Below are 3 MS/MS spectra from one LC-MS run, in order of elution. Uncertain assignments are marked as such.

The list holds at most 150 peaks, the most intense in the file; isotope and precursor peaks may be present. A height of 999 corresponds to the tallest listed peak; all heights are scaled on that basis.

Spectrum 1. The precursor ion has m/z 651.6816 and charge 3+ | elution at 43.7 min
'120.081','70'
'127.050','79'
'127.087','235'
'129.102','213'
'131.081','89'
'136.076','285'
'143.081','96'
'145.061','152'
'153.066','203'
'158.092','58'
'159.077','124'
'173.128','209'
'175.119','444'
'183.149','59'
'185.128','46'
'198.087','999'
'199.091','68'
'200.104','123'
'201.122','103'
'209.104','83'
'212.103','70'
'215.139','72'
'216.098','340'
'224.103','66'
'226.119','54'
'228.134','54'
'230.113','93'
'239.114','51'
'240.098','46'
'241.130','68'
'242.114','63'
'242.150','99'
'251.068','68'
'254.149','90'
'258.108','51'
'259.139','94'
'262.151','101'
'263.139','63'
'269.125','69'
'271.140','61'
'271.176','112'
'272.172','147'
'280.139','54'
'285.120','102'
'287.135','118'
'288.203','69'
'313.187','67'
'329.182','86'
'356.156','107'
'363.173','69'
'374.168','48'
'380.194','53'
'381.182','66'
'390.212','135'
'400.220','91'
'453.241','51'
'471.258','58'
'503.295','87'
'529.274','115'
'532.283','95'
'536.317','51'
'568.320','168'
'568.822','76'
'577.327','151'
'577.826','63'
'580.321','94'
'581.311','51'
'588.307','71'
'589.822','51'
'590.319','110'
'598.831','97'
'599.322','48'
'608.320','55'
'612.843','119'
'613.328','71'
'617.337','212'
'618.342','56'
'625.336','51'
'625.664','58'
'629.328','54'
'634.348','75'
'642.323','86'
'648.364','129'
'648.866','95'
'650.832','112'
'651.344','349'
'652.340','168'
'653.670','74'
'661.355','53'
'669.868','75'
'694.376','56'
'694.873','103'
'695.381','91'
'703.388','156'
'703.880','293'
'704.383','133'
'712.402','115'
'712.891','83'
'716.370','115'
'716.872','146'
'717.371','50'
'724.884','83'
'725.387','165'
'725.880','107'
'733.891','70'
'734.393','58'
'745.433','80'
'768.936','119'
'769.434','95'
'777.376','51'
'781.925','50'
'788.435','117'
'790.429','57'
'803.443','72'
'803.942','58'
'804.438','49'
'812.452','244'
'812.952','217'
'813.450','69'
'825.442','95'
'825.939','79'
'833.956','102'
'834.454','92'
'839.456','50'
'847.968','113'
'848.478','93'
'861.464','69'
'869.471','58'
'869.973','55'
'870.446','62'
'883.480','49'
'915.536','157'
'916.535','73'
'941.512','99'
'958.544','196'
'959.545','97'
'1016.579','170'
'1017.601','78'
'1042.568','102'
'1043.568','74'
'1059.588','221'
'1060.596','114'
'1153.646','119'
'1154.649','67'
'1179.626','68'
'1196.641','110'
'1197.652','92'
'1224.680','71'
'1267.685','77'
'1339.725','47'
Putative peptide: GSAASIQAAHTGIK(+43.01)NLQSR - 80%
Matched peaks: 127.050 b2-H2O, 131.081 SA-CO internal, 143.081 AA internal, 145.061 b2, 158.092 y1-NH3, 159.077 SA internal, 173.128 SI-CO internal, 175.119 y1, 198.087 b3-H2O, 199.091 b3-H2O+i, 200.104 QA internal, 201.122 SI internal, 209.104 AH internal, 212.103 SAA-H2O internal, 216.098 b3, 228.134 NL internal, 230.113 SAA internal, 239.114 HT internal, 242.150 IQ internal, 259.139 a4, 262.151 y2, 269.125 b4-H2O, 271.140 QAA internal, 280.139 AAH internal, 287.135 b4, 313.187 IQA internal, 329.182 SIQ internal, 356.156 b5-H2O, 374.168 b5, 390.212 y3, 400.220 ASIQ internal, 471.258 y8-NH3(2+), 503.295 y4, 589.822 y10-H2O(2+), 590.319 y10-NH3(2+), 598.831 y10(2+), 599.322 y5-H2O, 617.337 y5, 618.342 y5+i, 625.336 y11-H2O(2+), 634.348 y11(2+), 661.355 y12-NH3(2+), 669.868 y12(2+), 716.872 b15-H2O(2+), 717.371 b15-H2O(2+)+i, 724.884 y13-H2O(2+), 725.387 y13-NH3(2+), 733.891 y13(2+), 734.393 y13(2+)+i, 781.925 y14-NH3(2+), 788.435 y6, 790.429 y14(2+), 825.442 y15-NH3(2+), 825.939 y15-NH3(2+)+i, 833.956 y15(2+), 834.454 y15(2+)+i, 869.471 y16(2+), 869.973 y16(2+)+i, 941.512 y8-NH3, 958.544 y8, 959.545 y8+i, 1042.568 y9-NH3, 1043.568 y9-NH3+i, 1059.588 y9, 1060.596 y9+i, 1179.626 y10-NH3, 1196.641 y10, 1197.652 y10+i, 1267.685 y11

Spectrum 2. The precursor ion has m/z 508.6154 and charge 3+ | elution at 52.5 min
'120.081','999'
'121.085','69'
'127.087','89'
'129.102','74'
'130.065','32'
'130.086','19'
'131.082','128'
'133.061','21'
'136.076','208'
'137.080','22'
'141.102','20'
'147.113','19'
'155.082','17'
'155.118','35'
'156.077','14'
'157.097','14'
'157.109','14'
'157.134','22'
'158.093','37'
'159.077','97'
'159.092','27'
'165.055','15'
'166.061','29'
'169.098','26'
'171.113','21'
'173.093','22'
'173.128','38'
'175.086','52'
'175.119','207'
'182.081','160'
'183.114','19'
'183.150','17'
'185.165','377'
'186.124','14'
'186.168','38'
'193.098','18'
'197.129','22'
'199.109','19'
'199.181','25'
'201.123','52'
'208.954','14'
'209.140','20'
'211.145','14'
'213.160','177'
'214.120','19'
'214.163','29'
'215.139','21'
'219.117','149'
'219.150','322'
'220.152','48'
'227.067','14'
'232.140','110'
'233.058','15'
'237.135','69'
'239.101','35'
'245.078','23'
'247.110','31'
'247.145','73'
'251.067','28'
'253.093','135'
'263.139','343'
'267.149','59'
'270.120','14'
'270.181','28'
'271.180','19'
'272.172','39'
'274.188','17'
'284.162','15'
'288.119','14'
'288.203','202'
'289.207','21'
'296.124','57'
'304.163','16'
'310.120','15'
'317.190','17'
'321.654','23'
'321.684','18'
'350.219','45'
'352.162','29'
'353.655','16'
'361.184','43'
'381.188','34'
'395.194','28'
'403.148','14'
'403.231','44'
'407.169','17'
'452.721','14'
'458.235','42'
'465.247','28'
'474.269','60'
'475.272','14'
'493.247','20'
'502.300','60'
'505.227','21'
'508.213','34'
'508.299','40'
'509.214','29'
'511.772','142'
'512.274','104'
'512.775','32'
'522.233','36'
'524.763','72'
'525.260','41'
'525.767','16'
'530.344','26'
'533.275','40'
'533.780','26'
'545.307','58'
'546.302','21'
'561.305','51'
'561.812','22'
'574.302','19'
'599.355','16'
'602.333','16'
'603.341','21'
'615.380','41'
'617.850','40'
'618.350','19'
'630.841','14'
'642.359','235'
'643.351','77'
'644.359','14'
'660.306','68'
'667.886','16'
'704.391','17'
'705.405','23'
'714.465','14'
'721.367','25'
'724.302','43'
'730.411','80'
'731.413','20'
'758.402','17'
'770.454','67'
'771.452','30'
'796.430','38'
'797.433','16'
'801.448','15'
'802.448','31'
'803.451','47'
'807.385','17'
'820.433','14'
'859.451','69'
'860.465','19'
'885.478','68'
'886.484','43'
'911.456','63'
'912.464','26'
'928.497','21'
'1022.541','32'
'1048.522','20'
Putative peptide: unidentified

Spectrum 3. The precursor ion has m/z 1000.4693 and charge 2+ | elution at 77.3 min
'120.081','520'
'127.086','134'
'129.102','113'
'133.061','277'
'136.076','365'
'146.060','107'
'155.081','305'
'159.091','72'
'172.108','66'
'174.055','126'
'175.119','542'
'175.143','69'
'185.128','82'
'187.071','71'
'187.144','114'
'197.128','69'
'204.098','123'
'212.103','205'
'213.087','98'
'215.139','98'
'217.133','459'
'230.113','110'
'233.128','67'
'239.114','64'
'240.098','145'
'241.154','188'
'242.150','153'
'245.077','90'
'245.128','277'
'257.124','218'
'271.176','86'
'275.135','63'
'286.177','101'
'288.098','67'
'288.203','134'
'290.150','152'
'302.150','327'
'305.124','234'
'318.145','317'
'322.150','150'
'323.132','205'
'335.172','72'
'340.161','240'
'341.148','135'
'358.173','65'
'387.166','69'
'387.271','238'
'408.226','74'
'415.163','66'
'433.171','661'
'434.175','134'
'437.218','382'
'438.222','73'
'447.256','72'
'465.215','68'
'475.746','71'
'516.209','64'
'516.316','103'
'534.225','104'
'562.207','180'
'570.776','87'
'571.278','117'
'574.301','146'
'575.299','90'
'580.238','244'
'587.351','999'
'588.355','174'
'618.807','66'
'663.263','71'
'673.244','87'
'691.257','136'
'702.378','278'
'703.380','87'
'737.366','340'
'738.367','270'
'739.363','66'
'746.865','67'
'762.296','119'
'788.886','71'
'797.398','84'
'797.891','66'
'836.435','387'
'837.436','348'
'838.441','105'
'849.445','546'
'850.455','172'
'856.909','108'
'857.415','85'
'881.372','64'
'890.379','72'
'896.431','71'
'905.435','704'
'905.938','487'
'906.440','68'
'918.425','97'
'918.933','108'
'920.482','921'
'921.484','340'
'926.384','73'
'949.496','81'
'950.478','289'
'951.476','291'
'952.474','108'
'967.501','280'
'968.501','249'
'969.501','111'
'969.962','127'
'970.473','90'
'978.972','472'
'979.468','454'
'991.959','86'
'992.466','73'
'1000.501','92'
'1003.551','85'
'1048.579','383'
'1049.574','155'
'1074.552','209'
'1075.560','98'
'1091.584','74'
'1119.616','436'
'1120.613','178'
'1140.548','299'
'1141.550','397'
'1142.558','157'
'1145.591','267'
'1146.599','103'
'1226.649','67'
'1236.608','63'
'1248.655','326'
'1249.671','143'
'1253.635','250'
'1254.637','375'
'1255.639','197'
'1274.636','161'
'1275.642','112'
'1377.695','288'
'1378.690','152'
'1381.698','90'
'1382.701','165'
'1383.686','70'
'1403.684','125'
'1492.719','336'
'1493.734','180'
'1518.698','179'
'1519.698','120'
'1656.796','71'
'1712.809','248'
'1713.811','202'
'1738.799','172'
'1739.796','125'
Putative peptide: not identified

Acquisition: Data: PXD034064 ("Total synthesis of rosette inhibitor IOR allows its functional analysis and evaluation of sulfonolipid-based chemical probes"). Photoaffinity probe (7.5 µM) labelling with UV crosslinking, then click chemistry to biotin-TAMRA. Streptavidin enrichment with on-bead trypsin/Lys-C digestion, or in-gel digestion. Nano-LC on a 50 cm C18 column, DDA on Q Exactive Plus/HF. Peptides were produced with trypsin as the protease.